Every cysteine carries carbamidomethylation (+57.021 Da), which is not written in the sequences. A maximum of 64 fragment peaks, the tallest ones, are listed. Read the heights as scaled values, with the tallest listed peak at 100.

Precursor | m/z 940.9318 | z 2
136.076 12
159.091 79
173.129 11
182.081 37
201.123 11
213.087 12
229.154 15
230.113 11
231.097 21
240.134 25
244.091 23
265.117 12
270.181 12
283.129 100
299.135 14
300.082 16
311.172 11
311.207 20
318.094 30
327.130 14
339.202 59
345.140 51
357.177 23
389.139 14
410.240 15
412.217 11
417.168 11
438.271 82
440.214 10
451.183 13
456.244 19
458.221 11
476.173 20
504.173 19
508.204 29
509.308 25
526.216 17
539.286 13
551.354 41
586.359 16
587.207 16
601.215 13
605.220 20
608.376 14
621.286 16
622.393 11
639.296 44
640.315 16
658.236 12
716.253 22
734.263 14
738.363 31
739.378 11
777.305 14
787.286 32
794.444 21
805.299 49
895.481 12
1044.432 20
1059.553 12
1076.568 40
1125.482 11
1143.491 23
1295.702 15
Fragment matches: 182.081 -> y(1), 283.129 -> y(2), 526.216 -> y(5), 639.296 -> y(6), 738.363 -> y(7), 1076.568 -> y(11), 318.094 -> b(3), 504.173 -> b(4), 605.220 -> b(5), 734.263 -> b(6), 805.299 -> b(7), 1044.432 -> b(10), 1143.491 -> b(11), 265.117 -> y(2)-H2O, 451.183 -> y(4)-H2O, 508.204 -> y(5)-H2O, 621.286 -> y(6)-H2O, 300.082 -> b(3)-H2O, 587.207 -> b(5)-H2O, 716.253 -> b(6)-H2O, 787.286 -> b(7)-H2O, 1125.482 -> b(11)-H2O, 777.305 -> a(7), 213.087 -> TE-H2O internal, 231.097 -> TE internal, 240.134 -> APA internal, 244.091 -> GGE internal, 270.181 -> AVV internal, 311.172 -> APAA internal, 339.202 -> PAAV internal, 345.140 -> GGET internal, 357.177 -> IGGE internal, 438.271 -> PAAVV internal, 551.354 -> PAAVVI internal, 136.076 -> immonium Y, 159.091 -> immonium W
Best match: DSDWTEAPAAVVIGGETY (prob. 0.99)
Modifications: none | Chemical formula: C83H121N19O31 | Theoretical neutral mass: 1879.8476 Da | Precursor error: +0.8 ppm | Intensity explained: 73% | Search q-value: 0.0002 | Neutral mass: 1879.849 Da | Order not shown by the fragments: D1-D3, P8-A10, G14-E16

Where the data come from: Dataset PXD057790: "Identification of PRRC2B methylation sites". Species of origin: Homo sapiens. The sample: strain: HEK 293T; extract: chymotrypsin digest. The peptides result from digestion with chymotrypsin. Instrument = Q Exactive; fragmentation = HCD.